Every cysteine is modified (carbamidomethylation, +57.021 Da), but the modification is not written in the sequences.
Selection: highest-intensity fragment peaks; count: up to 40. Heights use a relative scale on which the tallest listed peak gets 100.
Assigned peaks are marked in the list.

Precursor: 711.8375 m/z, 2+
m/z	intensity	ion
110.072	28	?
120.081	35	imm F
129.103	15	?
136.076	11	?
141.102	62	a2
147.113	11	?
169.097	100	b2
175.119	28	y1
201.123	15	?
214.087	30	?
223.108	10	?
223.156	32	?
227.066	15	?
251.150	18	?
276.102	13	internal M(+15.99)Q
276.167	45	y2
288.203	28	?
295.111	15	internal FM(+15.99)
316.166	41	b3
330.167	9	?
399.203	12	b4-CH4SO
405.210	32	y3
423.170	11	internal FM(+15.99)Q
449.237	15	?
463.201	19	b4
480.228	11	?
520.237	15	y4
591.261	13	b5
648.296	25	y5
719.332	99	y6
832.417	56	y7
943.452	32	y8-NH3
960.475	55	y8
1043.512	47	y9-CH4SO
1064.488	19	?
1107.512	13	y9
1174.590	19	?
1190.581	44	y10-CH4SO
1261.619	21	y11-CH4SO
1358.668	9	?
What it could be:
1. PAFM(+15.99)QIAQDETR 0.99
Modifications: oxidation on M4 | Chemical formula: C60H95N17O21S | Mass error: -0.3 ppm | Matched intensity: 74% | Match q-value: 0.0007 | Observed mass: 1421.660 Da | Residues the ladder does not order: P1-A2

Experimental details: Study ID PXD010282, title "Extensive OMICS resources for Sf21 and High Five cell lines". Organisms in this study: Spodoptera frugiperda and Trichoplusia ni. Sample details: strain: Sf21; material: cells; extract: tryptic peptides, high pH reversed-phase prefractionated; method: MaxQuant Andromeda peak list, HCD FTMS. The sample was digested using trypsin. Multiply charged fragments may be listed at their singly charged m/z, since the data were charge-deconvoluted.